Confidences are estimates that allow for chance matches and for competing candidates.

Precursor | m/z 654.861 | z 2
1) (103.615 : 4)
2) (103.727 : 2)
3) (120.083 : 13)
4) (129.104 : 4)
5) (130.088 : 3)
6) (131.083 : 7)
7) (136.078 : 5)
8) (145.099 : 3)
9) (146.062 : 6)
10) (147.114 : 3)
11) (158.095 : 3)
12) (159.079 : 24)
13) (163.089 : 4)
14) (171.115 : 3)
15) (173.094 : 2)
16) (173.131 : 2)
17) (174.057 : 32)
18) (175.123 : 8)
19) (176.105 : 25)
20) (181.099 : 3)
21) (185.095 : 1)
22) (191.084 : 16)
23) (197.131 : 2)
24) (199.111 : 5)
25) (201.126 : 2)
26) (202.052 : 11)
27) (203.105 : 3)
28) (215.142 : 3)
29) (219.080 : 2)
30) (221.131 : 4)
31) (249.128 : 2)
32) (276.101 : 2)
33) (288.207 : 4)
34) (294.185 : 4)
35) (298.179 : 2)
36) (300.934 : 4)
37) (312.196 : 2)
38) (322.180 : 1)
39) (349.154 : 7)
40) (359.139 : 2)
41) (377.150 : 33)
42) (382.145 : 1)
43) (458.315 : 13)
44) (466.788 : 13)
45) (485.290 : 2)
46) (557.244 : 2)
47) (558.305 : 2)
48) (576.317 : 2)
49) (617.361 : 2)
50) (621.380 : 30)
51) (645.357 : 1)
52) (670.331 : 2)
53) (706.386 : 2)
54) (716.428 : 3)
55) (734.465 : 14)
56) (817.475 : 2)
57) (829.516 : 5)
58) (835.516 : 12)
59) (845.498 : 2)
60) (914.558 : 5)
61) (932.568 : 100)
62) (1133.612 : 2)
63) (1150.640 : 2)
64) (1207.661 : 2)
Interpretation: TGW[Dioxidation]PTIYGLIR
Reliability: fairly confident
Alternatives: none
Monoisotopic mass: 1307.6874 Da; Matched intensity: 65%; Bond coverage: 9 of 10; Organism: Carnobacterium maltaromaticum; Precursor neutral mass: 1307.707 Da
Labelled peaks:
mz,ion
175.123,y1
288.207,y2
458.315,y4
621.380,y5
734.465,y6
835.516,y7
932.568,y8
466.788,y8^2+
1150.640,y9
1207.661,y10
159.079,b2
377.150,b3
158.095,y1-NH3
914.558,y8-H2O
1133.612,y9-NH3
359.139,b3-H2O
557.244,b5-H2O
670.331,b6-H2O
131.083,a2
349.154,a3
171.115,int. GL
181.099,int. PT-H2O
197.131,int. TI-H2O
199.111,int. PT
215.142,int. TI
276.101,int. GW[Dioxidation]
294.185,int. PTI-H2O
312.196,int. PTI
136.078,immonium Y

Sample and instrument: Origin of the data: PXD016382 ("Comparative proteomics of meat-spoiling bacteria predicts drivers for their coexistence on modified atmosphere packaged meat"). Sample conditions: material: bacterial cells; medium: meat simulation medium; time: exponential growth phase. The proteins underwent trypsin digestion. The measurements used Q Exactive HF-X as the mass spectrometer and HCD for fragmentation.